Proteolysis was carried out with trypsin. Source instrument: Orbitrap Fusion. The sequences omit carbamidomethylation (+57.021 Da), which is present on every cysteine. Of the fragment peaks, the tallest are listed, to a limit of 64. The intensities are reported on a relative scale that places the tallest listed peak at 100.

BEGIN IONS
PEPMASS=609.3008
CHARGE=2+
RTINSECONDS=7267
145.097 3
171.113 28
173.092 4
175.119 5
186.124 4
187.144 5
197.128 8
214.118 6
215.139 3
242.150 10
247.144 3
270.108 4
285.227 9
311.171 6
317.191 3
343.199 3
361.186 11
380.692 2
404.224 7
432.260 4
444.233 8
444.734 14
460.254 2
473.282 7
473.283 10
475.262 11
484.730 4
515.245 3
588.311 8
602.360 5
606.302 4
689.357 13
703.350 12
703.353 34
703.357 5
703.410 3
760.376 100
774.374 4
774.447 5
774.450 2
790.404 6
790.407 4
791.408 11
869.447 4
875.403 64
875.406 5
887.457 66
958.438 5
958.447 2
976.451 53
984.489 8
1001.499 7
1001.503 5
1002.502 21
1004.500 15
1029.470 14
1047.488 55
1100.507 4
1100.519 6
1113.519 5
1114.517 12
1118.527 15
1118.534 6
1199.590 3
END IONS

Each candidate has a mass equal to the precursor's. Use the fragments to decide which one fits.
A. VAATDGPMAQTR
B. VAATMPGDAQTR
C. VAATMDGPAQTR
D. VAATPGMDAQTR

Best fit: A

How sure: almost certain, 99%
Annotation: 145.097 int AT-CO | 171.113 b2 | 173.092 int AT | 175.119 y1 | 242.150 b3 | 270.108 int DGP | 343.199 b4 | 380.692 y7++ | 404.224 y3 | 475.262 y4 | 515.245 b6 | 606.302 y5 | 703.357 y6 | 760.376 y7 | 875.403 y8 | 958.438 y9-H2O | 976.451 y9 | 1029.470 y10-H2O | 1047.488 y10 | 1100.519 y11-H2O | 1118.527 y11